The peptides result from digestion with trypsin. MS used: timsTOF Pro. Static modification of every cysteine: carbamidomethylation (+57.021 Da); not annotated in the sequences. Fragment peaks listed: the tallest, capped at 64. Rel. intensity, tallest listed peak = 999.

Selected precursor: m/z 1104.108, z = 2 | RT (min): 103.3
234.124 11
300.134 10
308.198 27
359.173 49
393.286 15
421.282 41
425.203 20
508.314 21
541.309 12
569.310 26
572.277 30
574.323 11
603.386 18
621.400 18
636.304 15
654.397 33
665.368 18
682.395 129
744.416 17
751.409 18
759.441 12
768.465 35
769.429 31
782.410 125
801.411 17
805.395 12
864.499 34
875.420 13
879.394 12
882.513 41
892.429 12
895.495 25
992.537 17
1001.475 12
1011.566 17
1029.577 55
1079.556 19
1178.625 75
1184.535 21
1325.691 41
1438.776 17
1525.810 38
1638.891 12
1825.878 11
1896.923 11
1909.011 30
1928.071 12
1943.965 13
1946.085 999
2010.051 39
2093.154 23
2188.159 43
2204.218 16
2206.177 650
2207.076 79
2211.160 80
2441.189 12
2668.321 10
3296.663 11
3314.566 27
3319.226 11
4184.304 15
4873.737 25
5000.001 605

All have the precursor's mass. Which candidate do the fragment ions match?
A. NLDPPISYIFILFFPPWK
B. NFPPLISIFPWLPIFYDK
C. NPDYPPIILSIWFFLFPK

NFPPLISIFPWLPIFYDK, listed as B. Match counts for b and y ions: 1 for A, 17 for B and 1 for C.

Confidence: 99%
Assignments: [(1946.09, "b16"), (682.40, "b6"), (782.41, "y6"), (1178.63, "y9"), (1029.58, "b9"), (359.17, "b3"), (1325.69, "y10"), (421.28, "int PPLI"), (882.51, "b8"), (1525.81, "y12"), (864.50, "b8-H2O"), (654.40, "a6"), (769.43, "b7"), (572.28, "y4"), (308.20, "int PPL"), (569.31, "b5"), (895.50, "y7"), (2093.15, "y17"), (508.31, "int PPLIS"), (425.20, "y3"), (751.41, "b7-H2O"), (621.40, "int PPLISI"), (665.37, "b6-NH3"), (1011.57, "b9-H2O"), (1438.78, "y11"), (636.30, "int PIFYD"), (1638.89, "y13"), (1928.07, "b16-H2O"), (234.12, "a2")]